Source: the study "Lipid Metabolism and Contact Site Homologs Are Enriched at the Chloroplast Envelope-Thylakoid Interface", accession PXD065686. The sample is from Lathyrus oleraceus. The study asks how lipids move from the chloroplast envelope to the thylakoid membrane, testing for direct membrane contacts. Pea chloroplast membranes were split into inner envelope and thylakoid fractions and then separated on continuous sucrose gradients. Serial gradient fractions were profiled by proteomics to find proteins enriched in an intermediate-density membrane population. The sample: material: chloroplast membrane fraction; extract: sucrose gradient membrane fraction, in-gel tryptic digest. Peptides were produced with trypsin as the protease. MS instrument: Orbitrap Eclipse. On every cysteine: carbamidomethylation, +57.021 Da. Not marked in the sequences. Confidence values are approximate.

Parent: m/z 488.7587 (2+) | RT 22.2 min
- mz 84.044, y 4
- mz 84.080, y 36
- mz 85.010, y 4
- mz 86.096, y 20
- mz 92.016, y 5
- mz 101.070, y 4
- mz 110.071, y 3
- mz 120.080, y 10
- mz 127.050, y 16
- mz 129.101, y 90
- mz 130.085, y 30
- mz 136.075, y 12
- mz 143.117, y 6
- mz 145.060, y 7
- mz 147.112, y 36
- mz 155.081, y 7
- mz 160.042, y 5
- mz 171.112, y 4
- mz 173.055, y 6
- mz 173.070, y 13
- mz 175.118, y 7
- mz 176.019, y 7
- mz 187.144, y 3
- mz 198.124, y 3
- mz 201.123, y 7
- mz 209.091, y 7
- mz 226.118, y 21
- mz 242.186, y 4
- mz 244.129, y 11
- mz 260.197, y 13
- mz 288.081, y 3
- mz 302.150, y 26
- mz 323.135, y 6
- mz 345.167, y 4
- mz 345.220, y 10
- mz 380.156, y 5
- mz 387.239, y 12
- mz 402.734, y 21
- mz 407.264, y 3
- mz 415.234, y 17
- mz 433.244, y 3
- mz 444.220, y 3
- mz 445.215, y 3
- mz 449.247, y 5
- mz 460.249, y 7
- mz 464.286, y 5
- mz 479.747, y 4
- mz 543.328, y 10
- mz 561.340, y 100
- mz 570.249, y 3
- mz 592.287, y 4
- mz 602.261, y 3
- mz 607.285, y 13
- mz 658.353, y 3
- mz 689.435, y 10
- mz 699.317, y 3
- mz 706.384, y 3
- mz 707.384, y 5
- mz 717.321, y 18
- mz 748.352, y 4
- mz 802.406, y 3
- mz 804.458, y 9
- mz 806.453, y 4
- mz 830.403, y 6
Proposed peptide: GDDKPGFLK (confidence 0.99)
Mods: none; Mass error: +0.3 ppm; Explained intensity: 70%; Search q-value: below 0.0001; Protein match: Rhodanese-like domain-containing protein 4 (KIW84_045442, A0A9D5ARR1); Taxon: Pisum sativum; Observed mass: 975.503 Da; Stretches of unproven order: none
Fragment matches:
- mz 84.044, y 4, annotation unassigned
- mz 84.080, y 36, annotation Imm-K-NH3
- mz 85.010, y 4, annotation unassigned
- mz 86.096, y 20, annotation Imm-L/I
- mz 92.016, y 5, annotation unassigned
- mz 101.070, y 4, annotation unassigned
- mz 110.071, y 3, annotation unassigned
- mz 120.080, y 10, annotation Imm-F
- mz 127.050, y 16, annotation unassigned
- mz 129.101, y 90, annotation y(1)-H2O
- mz 130.085, y 30, annotation y(1)-NH3
- mz 136.075, y 12, annotation unassigned
- mz 143.117, y 6, annotation unassigned
- mz 145.060, y 7, annotation a(2)
- mz 147.112, y 36, annotation y(1)
- mz 155.081, y 7, annotation int PG
- mz 160.042, y 5, annotation unassigned
- mz 171.112, y 4, annotation unassigned
- mz 173.055, y 6, annotation b(2)
- mz 173.070, y 13, annotation unassigned
- mz 175.118, y 7, annotation unassigned
- mz 176.019, y 7, annotation unassigned
- mz 187.144, y 3, annotation unassigned
- mz 198.124, y 3, annotation unassigned
- mz 201.123, y 7, annotation unassigned
- mz 209.091, y 7, annotation unassigned
- mz 226.118, y 21, annotation unassigned
- mz 242.186, y 4, annotation y(2)-H2O
- mz 244.129, y 11, annotation int DK
- mz 260.197, y 13, annotation y(2)
- mz 288.081, y 3, annotation b(3)
- mz 302.150, y 26, annotation int PGF
- mz 323.135, y 6, annotation unassigned
- mz 345.167, y 4, annotation unassigned
- mz 345.220, y 10, annotation y(6)²⁺
- mz 380.156, y 5, annotation unassigned
- mz 387.239, y 12, annotation unassigned
- mz 402.734, y 21, annotation y(7)²⁺
- mz 407.264, y 3, annotation y(3)
- mz 415.234, y 17, annotation int PGFL
- mz 433.244, y 3, annotation unassigned
- mz 444.220, y 3, annotation unassigned
- mz 445.215, y 3, annotation unassigned
- mz 449.247, y 5, annotation unassigned
- mz 460.249, y 7, annotation y(8)²⁺
- mz 464.286, y 5, annotation y(4)
- mz 479.747, y 4, annotation prec-H2O²⁺
- mz 543.328, y 10, annotation unassigned
- mz 561.340, y 100, annotation y(5)
- mz 570.249, y 3, annotation b(6)
- mz 592.287, y 4, annotation unassigned
- mz 602.261, y 3, annotation unassigned
- mz 607.285, y 13, annotation unassigned
- mz 658.353, y 3, annotation unassigned
- mz 689.435, y 10, annotation y(6)
- mz 699.317, y 3, annotation b(7)-H2O
- mz 706.384, y 3, annotation unassigned
- mz 707.384, y 5, annotation unassigned
- mz 717.321, y 18, annotation b(7)
- mz 748.352, y 4, annotation unassigned
- mz 802.406, y 3, annotation a(8)
- mz 804.458, y 9, annotation y(7)
- mz 806.453, y 4, annotation unassigned
- mz 830.403, y 6, annotation b(8)